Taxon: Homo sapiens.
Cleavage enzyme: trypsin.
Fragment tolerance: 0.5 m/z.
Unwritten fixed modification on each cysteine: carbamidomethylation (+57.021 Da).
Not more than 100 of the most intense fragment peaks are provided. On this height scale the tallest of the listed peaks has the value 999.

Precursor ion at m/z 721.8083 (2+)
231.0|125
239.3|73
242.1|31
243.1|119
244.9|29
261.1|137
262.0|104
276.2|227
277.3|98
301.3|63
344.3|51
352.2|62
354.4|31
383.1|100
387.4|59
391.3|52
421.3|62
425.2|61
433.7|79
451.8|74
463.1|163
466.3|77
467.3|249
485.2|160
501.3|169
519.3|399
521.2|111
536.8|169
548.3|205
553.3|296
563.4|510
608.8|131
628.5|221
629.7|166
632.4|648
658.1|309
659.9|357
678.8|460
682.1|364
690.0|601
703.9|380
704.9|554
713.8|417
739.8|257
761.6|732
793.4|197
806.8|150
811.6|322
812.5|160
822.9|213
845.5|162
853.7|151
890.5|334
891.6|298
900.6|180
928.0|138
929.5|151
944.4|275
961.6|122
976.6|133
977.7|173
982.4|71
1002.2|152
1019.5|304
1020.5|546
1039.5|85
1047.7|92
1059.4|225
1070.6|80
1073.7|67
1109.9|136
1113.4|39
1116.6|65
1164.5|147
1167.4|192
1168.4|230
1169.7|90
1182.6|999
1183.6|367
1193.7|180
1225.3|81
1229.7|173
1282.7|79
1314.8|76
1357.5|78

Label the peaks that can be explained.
{"b2-H2O": 243.1, "b2": 261.1, "y2": 276.2, "y3-H2O": 387.4, "y4-H2O or y8-H2O^2": 501.3, "y4": 519.3, "b4": 553.3, "y5": 632.4, "y6": 761.6, "b6-H2O": 793.4, "y7": 890.5, "y8": 1019.5, "b8-H2O": 1020.5, "b9": 1167.4, "y9": 1182.6, "y9+i": 1183.6}

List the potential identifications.
[Delta:H(2)C(2)]-SM[Oxidation]YEEEINETR [highly likely]

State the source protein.
Lamin-B1 (LMNB1, P20700), residues 210 to 220.

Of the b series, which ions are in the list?
b2, b4 and b9.